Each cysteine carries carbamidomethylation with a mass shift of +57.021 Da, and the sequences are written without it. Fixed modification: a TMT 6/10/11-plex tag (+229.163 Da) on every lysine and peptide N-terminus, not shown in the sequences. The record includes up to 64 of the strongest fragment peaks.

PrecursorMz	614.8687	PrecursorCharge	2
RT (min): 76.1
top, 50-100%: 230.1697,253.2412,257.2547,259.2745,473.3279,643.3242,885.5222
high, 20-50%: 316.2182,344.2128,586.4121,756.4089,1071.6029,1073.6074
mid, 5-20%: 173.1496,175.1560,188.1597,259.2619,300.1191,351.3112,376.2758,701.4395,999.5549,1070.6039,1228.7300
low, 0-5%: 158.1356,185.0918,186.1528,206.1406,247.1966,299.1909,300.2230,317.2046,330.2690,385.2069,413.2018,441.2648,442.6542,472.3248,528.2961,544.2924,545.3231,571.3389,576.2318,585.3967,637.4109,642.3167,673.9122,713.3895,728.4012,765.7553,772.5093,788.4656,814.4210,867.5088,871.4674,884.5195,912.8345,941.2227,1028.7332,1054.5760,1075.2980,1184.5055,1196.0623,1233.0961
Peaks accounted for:
y1 376.2758
y2 473.3279
y3 586.4121
y4 701.4395
y5 788.4656
y6 885.5222
b1 344.2128
b2 441.2648
b3 528.2961
b4 643.3242
b5 756.4089
y6-H2O 867.5088
a1 316.2182
precursor 1228.7300
int. PS 185.0918
int. PSD 300.1191
int. PSDL 413.2018
whole tag 230.1697
Top candidate: NPSDLPK
Chance of being right: 0.99
Chemical formula: C49[13C]8H95N11[15N]2O16 | Theoretical neutral mass: 1227.7229 Da | Matched intensity: 51% | Cleavages seen: 6 of 6 | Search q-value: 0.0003 | From protein: Elongation factor 2 (MGAL_10B026869, A0A8B6EYD8) | Residues: 497-503 | Observed mass: 1227.723 Da

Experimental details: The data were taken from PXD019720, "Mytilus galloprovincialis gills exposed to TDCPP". The sample originates from Mytilus galloprovincialis. Experimental condition: run type: fraction series; material: gills; mixed conditions: control, solvent control (acetone) and TDCPP 10 µg/L at 7 and 28 days; extract: high pH reversed-phase peptide fraction; fraction: fraction 4. Proteins were proteolysed with trypsin. Instrument = LTQ Orbitrap Elite.